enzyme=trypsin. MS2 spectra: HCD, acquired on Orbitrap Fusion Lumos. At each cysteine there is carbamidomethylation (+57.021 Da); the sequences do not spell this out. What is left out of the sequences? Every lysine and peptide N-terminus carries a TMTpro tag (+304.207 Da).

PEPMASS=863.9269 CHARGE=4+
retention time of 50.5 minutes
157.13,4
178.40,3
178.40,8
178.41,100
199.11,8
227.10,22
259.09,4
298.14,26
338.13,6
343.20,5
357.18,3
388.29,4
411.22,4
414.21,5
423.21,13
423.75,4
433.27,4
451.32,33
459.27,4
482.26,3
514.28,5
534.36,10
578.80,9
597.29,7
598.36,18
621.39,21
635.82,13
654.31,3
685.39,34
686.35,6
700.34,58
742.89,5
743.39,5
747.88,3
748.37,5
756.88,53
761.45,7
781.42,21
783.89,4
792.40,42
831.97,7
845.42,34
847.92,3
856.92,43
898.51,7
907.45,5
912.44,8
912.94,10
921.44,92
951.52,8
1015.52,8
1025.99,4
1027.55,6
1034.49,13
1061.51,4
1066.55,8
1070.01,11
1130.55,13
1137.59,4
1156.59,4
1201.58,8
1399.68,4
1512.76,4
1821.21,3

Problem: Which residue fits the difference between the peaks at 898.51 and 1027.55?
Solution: Gap 129.04: glutamate (E), residue mass 129.04.

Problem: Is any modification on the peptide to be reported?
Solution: Yes. Present: oxidation on M24.

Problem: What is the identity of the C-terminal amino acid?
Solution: K = lysine.

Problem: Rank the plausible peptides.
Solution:
- QLSQHEENELAEEPEALADGLCSM[+15.9949]K [very high, 99%]

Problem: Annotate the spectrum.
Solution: EP-CO internal = 199.11, EP internal = 227.10, EE internal = 259.09, PEA internal = 298.14, y3++ = 343.20, NEL internal = 357.18, PEAL internal = 411.22, y4-H2O++ = 414.21, y4++ = 423.21, b1 = 433.27, y1 = 451.32, PEALA internal = 482.26, b6++ = 514.28, y2-CH4SO = 534.36, b7++ = 578.80, PEALAD internal = 597.29, y2 = 598.36, y3-CH4SO = 621.39, b8++ = 635.82, y3 = 685.39, b9++ = 700.34, b10-H2O++ = 747.88, b10-NH3++ = 748.37, b10++ = 756.88, b4 = 761.45, y4-CH4SO = 781.42, b11-NH3++ = 783.89, b11++ = 792.40, y4 = 845.42, b12-H2O++ = 847.92, b12++ = 856.92, b5 = 898.51, b13-H2O++ = 912.44, b13-NH3++ = 912.94, b13++ = 921.44, y6-CH4SO = 951.52, y6 = 1015.52, b15-NH3++ = 1025.99, b6 = 1027.55, b15++ = 1034.49, b16-NH3++ = 1061.51, y7-CH4SO = 1066.55, b16++ = 1070.01, y7 = 1130.55, y8-CH4SO = 1137.59, b7 = 1156.59, y8 = 1201.58, b9 = 1399.68, b10 = 1512.76

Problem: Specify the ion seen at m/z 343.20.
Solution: Peak m/z 343.20 -> y3++: the last 3 residues (SMK), charge 2+.

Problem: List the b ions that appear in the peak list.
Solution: b1, b4, b5, b6, b7, b8, b9, b10, b11, b12, b13, b15 and b16.

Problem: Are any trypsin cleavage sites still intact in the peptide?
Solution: Zero.